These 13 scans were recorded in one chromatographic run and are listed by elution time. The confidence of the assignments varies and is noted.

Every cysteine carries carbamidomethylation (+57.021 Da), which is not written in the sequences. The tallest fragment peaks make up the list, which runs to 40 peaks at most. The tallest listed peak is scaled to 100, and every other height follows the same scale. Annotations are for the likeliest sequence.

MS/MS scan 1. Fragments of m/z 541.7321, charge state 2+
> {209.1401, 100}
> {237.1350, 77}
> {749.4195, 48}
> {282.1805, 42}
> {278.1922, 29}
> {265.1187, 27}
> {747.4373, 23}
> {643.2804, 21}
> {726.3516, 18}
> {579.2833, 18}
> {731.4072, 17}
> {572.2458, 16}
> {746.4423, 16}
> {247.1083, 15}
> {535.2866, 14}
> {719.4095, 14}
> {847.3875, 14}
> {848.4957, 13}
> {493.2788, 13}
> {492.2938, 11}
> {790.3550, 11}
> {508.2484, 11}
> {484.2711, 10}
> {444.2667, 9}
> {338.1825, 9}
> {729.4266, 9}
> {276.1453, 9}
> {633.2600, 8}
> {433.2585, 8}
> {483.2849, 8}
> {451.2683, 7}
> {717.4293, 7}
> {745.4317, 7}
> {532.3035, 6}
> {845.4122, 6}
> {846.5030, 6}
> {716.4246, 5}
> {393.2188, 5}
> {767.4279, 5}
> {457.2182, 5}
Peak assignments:
- 457.2182: y3
- 572.2458: y4
- 643.2804: y5
- 790.3550: y6
- 393.2188: y3-CH4SO
- 508.2484: y4-CH4SO
- 579.2833: y5-CH4SO
- 726.3516: y6-CH4SO
- 265.1187: a2
First choice: EYFADM[Oxidation]ER[Label:13C(6)]
Estimated confidence: 0.80
Other candidates: n/a

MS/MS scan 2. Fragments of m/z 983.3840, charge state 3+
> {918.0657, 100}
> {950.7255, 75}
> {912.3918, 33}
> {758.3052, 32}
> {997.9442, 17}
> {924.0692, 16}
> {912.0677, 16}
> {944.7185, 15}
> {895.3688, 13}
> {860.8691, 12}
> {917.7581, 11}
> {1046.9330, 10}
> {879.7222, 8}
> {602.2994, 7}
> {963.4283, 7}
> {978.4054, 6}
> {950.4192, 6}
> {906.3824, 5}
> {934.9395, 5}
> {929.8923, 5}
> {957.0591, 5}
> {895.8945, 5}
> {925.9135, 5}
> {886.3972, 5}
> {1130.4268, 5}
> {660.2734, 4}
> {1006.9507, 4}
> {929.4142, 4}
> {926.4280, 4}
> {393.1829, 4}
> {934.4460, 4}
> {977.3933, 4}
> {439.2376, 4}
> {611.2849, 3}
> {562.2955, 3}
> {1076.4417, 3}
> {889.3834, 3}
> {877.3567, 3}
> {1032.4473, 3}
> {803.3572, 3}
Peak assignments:
- 439.2376: y4
- 602.2994: y5
- 393.1829: b3
- 758.3052: b6
- 895.3688: b7
- 803.3572: b14(2+)
- 860.8691: b15(2+)
- 963.4283: y8-H3PO4
- 1130.4268: y9-H3PO4
- 978.4054: y17-H3PO4(2+)
- 1046.9330: y18-H3PO4(2+)
- 877.3567: b7-H2O
- 950.7255: parent-H3PO4(3+)
First choice: DR[Label:13C(6)]DYSDHPSGGSYR[Label:13C(6)]DS[Phospho]YES[Phospho]YGNSR[Label:13C(6)]
Estimated confidence: 0.80
Other candidates: n/a

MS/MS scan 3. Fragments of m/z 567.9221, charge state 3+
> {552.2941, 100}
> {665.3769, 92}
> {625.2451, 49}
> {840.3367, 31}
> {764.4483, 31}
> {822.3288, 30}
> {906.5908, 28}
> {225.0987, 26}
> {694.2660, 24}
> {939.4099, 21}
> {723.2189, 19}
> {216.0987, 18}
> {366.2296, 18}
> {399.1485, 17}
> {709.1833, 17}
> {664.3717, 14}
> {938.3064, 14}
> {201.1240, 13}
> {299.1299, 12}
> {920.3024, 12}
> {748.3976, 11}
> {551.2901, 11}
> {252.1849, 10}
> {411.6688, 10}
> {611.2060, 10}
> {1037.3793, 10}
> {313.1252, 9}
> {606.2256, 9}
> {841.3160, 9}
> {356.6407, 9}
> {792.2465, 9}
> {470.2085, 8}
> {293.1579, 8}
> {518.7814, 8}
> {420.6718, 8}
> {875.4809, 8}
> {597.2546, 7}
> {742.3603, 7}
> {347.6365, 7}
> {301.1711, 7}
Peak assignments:
- 252.1849: y2
- 366.2296: y3
- 552.2941: y5
- 665.3769: y6
- 764.4483: y7
- 723.2189: b5
- 938.3064: b7
- 1037.3793: b8
- 875.4809: y8-NH3
- 399.1485: b3-H3PO4
- 625.2451: b5-H3PO4
- 313.1252: b5-H3PO4(2+)
- 792.2465: b6-H2O
- 356.6407: b6-H3PO4(2+)
- 840.3367: b7-H3PO4
- 920.3024: b7-H2O
- 420.6718: b7-H3PO4(2+)
- 939.4099: b8-H3PO4
- 470.2085: b8-H3PO4(2+)
- 216.0987: int. SQ
First choice: S[Phospho]R[Label:13C(6)]S[Phospho]PESQVIGENTK[Label:2H(4)]
Estimated confidence: 0.99
Other candidates: n/a
Chemical formula: C56[13C]6H104[2H]4N20O31P2 | Calculated mass: 1700.7417 Da | Share of listed intensity explained: 65% | Order not fixed by the main ion series: S1-E5, S6-Q7, G10-E11, T13-K14

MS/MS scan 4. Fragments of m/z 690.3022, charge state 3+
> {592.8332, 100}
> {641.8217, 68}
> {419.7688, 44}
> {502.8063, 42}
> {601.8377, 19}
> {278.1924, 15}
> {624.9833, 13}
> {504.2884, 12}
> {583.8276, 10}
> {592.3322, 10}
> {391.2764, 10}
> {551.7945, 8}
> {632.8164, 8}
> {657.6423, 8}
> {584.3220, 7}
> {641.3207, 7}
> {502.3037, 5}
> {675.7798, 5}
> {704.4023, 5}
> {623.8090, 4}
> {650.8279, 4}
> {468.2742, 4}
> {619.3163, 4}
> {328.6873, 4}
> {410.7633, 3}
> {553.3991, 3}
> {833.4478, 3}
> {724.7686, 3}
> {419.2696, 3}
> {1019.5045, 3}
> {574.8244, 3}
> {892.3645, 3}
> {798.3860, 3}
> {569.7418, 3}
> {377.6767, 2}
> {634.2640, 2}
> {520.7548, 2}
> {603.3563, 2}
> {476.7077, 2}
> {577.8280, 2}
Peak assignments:
- 278.1924: y2
- 504.2884: y4
- 603.3563: y5
- 704.4023: y6
- 833.4478: y7
- 1019.5045: y9
- 377.6767: b5(2+)
- 328.6873: b5-H3PO4(2+)
- 476.7077: b7-H3PO4(2+)
- 569.7418: b9-H3PO4(2+)
- 634.2640: b10-H3PO4(2+)
- 724.7686: b11-H2O(2+)
- 657.6423: parent-H3PO4(3+)
First choice: R[Label:13C(6)]R[Label:13C(6)]FS[Phospho]DS[Phospho]EGEETVPEPR[Label:13C(6)]
Estimated confidence: 0.90
Other candidates: n/a
Chemical formula: C60[13C]18H125N25O36P2 | Calculated mass: 2067.8798 Da | Share of listed intensity explained: 14% | Order not fixed by the main ion series: R1-D5, S6-E7, G8-E9, P13-E14, P15-R16

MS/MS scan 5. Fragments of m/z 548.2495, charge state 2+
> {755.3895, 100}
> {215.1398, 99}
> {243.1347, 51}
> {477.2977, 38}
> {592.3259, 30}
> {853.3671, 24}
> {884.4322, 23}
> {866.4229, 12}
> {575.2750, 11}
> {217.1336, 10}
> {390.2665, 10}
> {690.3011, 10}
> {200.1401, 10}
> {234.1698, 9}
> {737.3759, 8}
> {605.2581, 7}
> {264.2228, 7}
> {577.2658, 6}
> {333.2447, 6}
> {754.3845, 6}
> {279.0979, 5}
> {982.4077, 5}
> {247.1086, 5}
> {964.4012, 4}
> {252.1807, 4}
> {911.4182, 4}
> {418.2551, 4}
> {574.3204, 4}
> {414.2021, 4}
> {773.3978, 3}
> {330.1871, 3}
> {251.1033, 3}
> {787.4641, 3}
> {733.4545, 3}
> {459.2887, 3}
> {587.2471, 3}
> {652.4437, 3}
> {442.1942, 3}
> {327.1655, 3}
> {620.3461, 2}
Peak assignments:
- 264.2228: y2
- 575.2750: y5
- 690.3011: y6
- 853.3671: y7
- 982.4077: y8
- 243.1347: b2
- 333.2447: y3-H3PO4
- 390.2665: y4-H3PO4
- 477.2977: y5-H3PO4
- 592.3259: y6-H3PO4
- 755.3895: y7-H3PO4
- 884.4322: y8-H3PO4
- 964.4012: y8-H2O
- 215.1398: a2
- 251.1033: int. YD-CO
- 279.0979: int. YD
First choice: LEYDSGS[Phospho]LK[Label:2H(4)]
Estimated confidence: 0.90
Other candidates: LEYDS[Phospho]GSLK[Label:2H(4)] (prob. 0.05)
Chemical formula: C44H67[2H]4N10O20P | Calculated mass: 1094.4835 Da | Share of listed intensity explained: 78% | Order not fixed by the main ion series: S5-S7, L8-K9

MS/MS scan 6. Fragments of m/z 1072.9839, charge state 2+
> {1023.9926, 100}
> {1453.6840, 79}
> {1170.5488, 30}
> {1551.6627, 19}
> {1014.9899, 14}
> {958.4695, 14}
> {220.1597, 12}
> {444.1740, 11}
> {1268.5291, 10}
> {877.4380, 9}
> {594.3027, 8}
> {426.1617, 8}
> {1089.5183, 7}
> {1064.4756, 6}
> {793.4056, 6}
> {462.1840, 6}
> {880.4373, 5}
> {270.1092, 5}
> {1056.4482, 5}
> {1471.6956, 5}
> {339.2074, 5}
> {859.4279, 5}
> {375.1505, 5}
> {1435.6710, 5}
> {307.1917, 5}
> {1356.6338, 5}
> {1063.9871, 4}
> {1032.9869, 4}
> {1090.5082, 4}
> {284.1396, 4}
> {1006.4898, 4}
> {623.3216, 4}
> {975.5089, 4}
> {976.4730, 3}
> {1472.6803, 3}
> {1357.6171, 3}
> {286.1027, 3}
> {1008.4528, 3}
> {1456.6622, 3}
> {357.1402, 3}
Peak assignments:
- 339.2074: y3
- 1056.4482: y10
- 1268.5291: y12
- 1551.6627: y14
- 375.1505: b4
- 462.1840: b5
- 594.3027: b6
- 877.4380: b8
- 1089.5183: b10
- 623.3216: y7-H3PO4
- 958.4695: y10-H3PO4
- 1170.5488: y12-H3PO4
- 1356.6338: y13-H3PO4
- 1453.6840: y14-H3PO4
- 793.4056: y15-H3PO4(2+)
- 880.4373: y17-H3PO4(2+)
- 270.1092: b3-H2O
- 357.1402: b4-H2O
- 444.1740: b5-H2O
- 859.4279: b8-H2O
- 1023.9926: parent-H3PO4(2+)
- 1063.9871: parent-H2O(2+)
- 1064.4756: parent-NH3(2+)
- 220.1597: int. SK[Label:2H(4)]
- 284.1396: int. PW
- 307.1917: int. SSK[Label:2H(4)]
First choice: ASESSK[Label:2H(4)]PWPDATYGTGS[Phospho]ASR[Label:13C(6)]
Estimated confidence: 0.55
Other candidates: ASESSK[Label:2H(4)]PWPDATYGT[Phospho]GSASR[Label:13C(6)] (prob. 0.20); ASESSK[Label:2H(4)]PWPDAT[Phospho]YGTGSASR[Label:13C(6)] (prob. 0.05); ASESSK[Label:2H(4)]PWPDATYGTGSAS[Phospho]R[Label:13C(6)] (prob. 0.05)

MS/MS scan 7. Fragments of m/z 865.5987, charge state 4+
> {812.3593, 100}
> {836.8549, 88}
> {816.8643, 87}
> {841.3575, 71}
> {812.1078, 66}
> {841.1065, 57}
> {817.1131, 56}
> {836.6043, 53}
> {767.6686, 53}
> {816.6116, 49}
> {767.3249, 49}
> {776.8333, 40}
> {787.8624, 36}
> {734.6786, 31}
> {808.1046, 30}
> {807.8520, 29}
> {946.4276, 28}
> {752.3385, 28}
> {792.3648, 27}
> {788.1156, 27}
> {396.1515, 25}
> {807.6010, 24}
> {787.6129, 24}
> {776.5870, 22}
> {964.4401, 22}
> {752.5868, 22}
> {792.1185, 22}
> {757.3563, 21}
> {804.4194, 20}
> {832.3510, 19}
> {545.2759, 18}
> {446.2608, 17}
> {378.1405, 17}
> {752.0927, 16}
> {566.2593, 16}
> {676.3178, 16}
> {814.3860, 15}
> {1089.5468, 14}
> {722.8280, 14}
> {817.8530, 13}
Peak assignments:
- 446.2608: y4
- 676.3178: y6
- 804.4194: y7
- 1089.5468: y10
- 545.2759: y10(2+)
- 396.1515: b3
- 566.2593: b5
- 757.3563: y14-H3PO4(2+)
- 814.3860: y15-H3PO4(2+)
- 378.1405: b3-H2O
- 964.4401: b9-H3PO4
- 841.1065: parent-H3PO4(4+)
- 841.3575: parent-H3PO4(4+) M+1
First choice: EEHGIELSS[Phospho]PRHS[Phospho]DNPS[Phospho]EEGEVKDDGLEK
Estimated confidence: 0.45
Other candidates: EEHGIELS[Phospho]SPRHS[Phospho]DNPS[Phospho]EEGEVKDDGLEK (prob. 0.20); EEHGIELS[Phospho]S[Phospho]PRHSDNPS[Phospho]EEGEVKDDGLEK (prob. 0.15)

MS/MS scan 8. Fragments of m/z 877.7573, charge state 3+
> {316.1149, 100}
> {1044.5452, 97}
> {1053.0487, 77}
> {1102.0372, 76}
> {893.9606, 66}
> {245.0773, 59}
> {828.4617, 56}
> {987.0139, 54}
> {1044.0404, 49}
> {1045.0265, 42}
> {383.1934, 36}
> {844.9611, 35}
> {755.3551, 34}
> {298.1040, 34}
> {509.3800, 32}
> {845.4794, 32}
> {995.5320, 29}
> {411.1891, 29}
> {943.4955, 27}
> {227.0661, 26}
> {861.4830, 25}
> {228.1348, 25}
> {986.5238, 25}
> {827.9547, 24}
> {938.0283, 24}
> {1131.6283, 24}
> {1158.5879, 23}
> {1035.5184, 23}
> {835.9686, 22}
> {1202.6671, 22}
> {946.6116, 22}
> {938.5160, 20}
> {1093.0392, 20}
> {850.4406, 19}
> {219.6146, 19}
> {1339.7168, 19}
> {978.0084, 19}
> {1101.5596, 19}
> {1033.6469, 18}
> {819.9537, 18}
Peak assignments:
- 509.3800: y4
- 1131.6283: y10
- 1202.6671: y11
- 1339.7168: y12
- 850.4406: y16(2+)
- 893.9606: y17(2+)
- 943.4955: y18(2+)
- 987.0139: y19(2+)
- 1102.0372: y21(2+)
- 1158.5879: y22(2+)
- 245.0773: b2
- 316.1149: b3
- 946.6116: y9-H3PO4
- 1033.6469: y10-H3PO4
- 938.0283: y19-H3PO4(2+)
- 978.0084: y19-H2O(2+)
- 995.5320: y20-H3PO4(2+)
- 1035.5184: y20-H2O(2+)
- 1053.0487: y21-H3PO4(2+)
- 1093.0392: y21-H2O(2+)
- 227.0661: b2-H2O
- 298.1040: b3-H2O
- 411.1891: b4-H2O
First choice: EDALDDSVSSSSVHASPLASS[Phospho]PVR[Label:13C(6)]K[Label:2H(4)]
Estimated confidence: 0.75
Other candidates: EDALDDSVSSSSVHASPLAS[Phospho]SPVR[Label:13C(6)]K[Label:2H(4)] (prob. 0.25)

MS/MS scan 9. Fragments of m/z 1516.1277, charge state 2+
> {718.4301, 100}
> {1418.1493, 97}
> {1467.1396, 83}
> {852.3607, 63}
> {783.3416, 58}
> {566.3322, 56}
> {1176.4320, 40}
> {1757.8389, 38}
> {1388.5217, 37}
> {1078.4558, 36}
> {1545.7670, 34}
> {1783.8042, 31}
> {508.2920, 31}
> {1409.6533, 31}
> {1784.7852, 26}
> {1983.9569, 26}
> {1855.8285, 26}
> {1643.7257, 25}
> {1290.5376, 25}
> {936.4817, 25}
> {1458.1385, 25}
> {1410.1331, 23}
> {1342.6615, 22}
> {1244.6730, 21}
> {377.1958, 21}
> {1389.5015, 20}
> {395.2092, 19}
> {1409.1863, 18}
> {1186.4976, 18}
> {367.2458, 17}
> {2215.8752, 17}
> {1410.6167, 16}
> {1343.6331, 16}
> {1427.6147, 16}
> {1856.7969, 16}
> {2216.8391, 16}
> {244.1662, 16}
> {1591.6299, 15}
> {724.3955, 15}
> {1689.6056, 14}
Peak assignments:
- 395.2092: y3
- 508.2920: y4
- 718.4301: y6
- 1342.6615: y11
- 1643.7257: y14
- 1855.8285: y16
- 783.3416: b7
- 1176.4320: b10
- 1388.5217: b12
- 1689.6056: b15
- 377.1958: y3-H2O
- 1244.6730: y11-H3PO4
- 1545.7670: y14-H3PO4
- 1757.8389: y16-H3PO4
- 1983.9569: y18-H3PO4
- 852.3607: b8-H3PO4
- 1078.4558: b10-H3PO4
- 1290.5376: b12-H3PO4
- 1591.6299: b15-H3PO4
- 2215.8752: b20-H3PO4
- 1467.1396: parent-H3PO4(2+)
First choice: K[Label:2H(4)]GFNGCDS[Phospho]PEPDGEDSLEQS[Phospho]PLLEDK[Label:2H(4)]
Estimated confidence: 0.90
Other candidates: n/a
Chemical formula: C119H177[2H]8N31O55P2S | Calculated mass: 3030.2330 Da | Share of listed intensity explained: 60% | Order not fixed by the main ion series: K1-D7, S8-E10, P11-D12, G13-D15, S16-S20, P21-L22, E24-K26

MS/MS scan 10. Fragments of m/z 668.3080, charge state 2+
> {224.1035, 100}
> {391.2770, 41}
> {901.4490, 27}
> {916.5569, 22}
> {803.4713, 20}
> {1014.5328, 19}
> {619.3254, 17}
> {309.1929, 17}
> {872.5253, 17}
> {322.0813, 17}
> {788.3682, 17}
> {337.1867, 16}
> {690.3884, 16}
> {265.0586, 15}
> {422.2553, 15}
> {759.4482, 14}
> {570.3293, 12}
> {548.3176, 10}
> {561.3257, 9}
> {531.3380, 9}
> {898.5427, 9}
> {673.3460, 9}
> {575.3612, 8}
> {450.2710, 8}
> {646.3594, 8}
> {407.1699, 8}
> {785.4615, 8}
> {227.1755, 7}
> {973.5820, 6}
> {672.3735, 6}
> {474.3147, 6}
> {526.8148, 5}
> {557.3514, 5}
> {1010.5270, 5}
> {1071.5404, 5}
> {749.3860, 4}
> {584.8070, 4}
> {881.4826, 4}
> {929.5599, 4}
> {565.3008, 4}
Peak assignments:
- 391.2770: y3
- 673.3460: y5
- 788.3682: y6
- 901.4490: y7
- 1014.5328: y8
- 584.8070: y10(2+)
- 265.0586: b2
- 322.0813: b3
- 474.3147: y4-H3PO4
- 575.3612: y5-H3PO4
- 690.3884: y6-H3PO4
- 803.4713: y7-H3PO4
- 916.5569: y8-H3PO4
- 973.5820: y9-H3PO4
- 224.1035: b3-H3PO4
- 337.1867: b4-H3PO4
- 450.2710: b5-H3PO4
- 565.3008: b6-H3PO4
- 619.3254: parent-H3PO4(2+)
- 227.1755: int. LL
First choice: S[Phospho]PGLLDTT[Phospho]PIR[Label:13C(6)]
Estimated confidence: 0.95
Other candidates: n/a
Chemical formula: C45[13C]6H90N14O23P2 | Calculated mass: 1334.5980 Da | Share of listed intensity explained: 68% | Order not fixed by the main ion series: T7-T8, P9-R11

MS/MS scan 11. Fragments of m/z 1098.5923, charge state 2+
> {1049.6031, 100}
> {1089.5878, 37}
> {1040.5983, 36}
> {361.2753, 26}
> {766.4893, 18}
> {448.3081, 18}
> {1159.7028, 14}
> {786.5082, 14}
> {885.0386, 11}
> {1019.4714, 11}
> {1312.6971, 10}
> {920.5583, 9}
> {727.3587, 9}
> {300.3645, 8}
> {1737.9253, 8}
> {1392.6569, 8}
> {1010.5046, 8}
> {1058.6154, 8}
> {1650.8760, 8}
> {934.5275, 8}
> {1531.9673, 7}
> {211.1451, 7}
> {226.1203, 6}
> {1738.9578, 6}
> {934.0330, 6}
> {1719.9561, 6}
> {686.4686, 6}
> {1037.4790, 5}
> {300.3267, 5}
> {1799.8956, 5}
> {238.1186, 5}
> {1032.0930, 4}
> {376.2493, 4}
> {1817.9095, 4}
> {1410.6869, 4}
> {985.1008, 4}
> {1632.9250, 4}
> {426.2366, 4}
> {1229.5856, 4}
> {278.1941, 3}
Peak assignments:
- 361.2753: y3
- 448.3081: y4
- 786.5082: y7
- 1159.7028: y10
- 1531.9673: y13
- 766.4893: y13(2+)
- 934.0330: y16(2+)
- 1037.4790: b9
- 1410.6869: b12
- 885.0386: y16-H3PO4(2+)
- 920.5583: y17-H3PO4(2+)
- 1019.4714: b9-H2O
- 1312.6971: b12-H3PO4
- 1392.6569: b12-H2O
- 1650.8760: b15-H3PO4
- 1737.9253: b16-H3PO4
- 1817.9095: b16-H2O
- 1049.6031: parent-H3PO4(2+)
- 1089.5878: parent-H2O(2+)
- 211.1451: int. PL
- 226.1203: int. PQ
- 426.2366: int. PQIS
- 934.5275: y16(2+) M+1
First choice: EEAPAS[Phospho]PLR[Label:13C(6)]PLYPQISPLK[Label:2H(4)]
Estimated confidence: 0.90
Other candidates: n/a
Chemical formula: C91[13C]6H153[2H]4N24O31P | Calculated mass: 2195.1637 Da | Share of listed intensity explained: 73% | Order not fixed by the main ion series: E1-A3, P4-S6, P7-R9, P10-Y12, P13-I15, P17-K19

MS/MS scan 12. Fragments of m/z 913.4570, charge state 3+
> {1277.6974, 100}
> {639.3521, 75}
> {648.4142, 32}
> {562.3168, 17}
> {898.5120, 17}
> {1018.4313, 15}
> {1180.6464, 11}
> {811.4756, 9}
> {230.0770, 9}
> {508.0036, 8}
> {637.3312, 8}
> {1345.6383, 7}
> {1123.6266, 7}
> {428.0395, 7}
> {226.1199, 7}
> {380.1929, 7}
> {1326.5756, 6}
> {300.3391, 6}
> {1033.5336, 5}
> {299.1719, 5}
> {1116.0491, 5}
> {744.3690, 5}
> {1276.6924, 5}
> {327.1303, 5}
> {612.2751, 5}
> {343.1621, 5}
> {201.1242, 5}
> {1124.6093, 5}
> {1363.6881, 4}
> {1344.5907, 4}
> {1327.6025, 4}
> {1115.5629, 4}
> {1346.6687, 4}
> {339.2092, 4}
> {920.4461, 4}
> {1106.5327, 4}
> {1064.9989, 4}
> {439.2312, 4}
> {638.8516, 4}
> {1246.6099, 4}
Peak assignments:
- 339.2092: y3
- 648.4142: y6
- 811.4756: y7
- 898.5120: y8
- 1123.6266: y10
- 562.3168: y10(2+)
- 1180.6464: y11
- 1277.6974: y12
- 639.3521: y12(2+)
- 299.1719: b3
- 1018.4313: b10
- 439.2312: b5-H3PO4
- 637.3312: b7-H3PO4
- 920.4461: b10-H3PO4
- 1033.5336: b11-H3PO4
- 1344.5907: b14-H2O
- 1363.6881: b15-H3PO4
- 201.1242: int. VT
- 226.1199: int. PQ
- 380.1929: int. PGPQ
First choice: ANLAS[Phospho]PTPADIGSSVPGPQSYPIVTGR[Label:13C(6)]
Estimated confidence: 0.60
Other candidates: ANLASPT[Phospho]PADIGSSVPGPQSYPIVTGR[Label:13C(6)] (prob. 0.25)

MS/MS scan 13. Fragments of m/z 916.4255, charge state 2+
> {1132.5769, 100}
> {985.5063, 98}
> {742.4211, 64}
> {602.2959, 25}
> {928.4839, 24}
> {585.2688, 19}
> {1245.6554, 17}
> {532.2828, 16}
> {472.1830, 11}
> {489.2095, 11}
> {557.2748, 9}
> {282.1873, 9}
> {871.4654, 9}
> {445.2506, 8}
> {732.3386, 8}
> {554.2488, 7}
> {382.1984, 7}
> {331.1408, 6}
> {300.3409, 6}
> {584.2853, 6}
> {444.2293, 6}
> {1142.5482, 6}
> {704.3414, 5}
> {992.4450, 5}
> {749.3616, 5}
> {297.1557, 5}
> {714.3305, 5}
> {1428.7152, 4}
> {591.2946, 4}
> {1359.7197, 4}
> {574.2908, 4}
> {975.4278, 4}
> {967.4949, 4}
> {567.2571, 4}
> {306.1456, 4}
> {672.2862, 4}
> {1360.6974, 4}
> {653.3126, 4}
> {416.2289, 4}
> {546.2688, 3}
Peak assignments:
- 282.1873: y2
- 445.2506: y3
- 532.2828: y4
- 742.4211: y6
- 871.4654: y7
- 928.4839: y8
- 985.5063: y9
- 1132.5769: y10
- 1245.6554: y11
- 306.1456: b3
- 967.4949: y9-H2O
- 1428.7152: y13-H3PO4
- 489.2095: b5-H3PO4
- 602.2959: b6-H3PO4
- 749.3616: b7-H3PO4
- 992.4450: b10-H3PO4
First choice: SAFS[Phospho]NLFGGEPLSYTR[Label:13C(6)]
Estimated confidence: 0.90
Other candidates: S[Phospho]AFSNLFGGEPLSYTR[Label:13C(6)] (prob. 0.05)
Chemical formula: C73[13C]6H117N20O28P | Calculated mass: 1830.8285 Da | Share of listed intensity explained: 73% | Order not fixed by the main ion series: S1-F3, S4-N5, P11-L12, T15-R16

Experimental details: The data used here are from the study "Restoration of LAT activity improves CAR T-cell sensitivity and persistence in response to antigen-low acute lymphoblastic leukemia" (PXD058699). Sample origin: Homo sapiens. SDS/TCEP lysis, SP3 digestion with Lys-C/trypsin, TiO2 then Fe-NTA phosphopeptide enrichment, high-pH C18 fractionation into 12 concatenated fractions; SILAC (light/medium/heavy) analysed on Q Exactive HF-X. Sample conditions: strain: Jurkat (CD22BBz CAR clone) co-incubated with NALM6; material: cells; time: 15 min co-incubation; extract: phosphopeptides (TiO2 and Fe-NTA enrichment); fraction: high pH fraction 6. The peptides come from proteins digested with trypsin. Fragmentation was carried out by HCD, with Q Exactive HF-X as the instrument.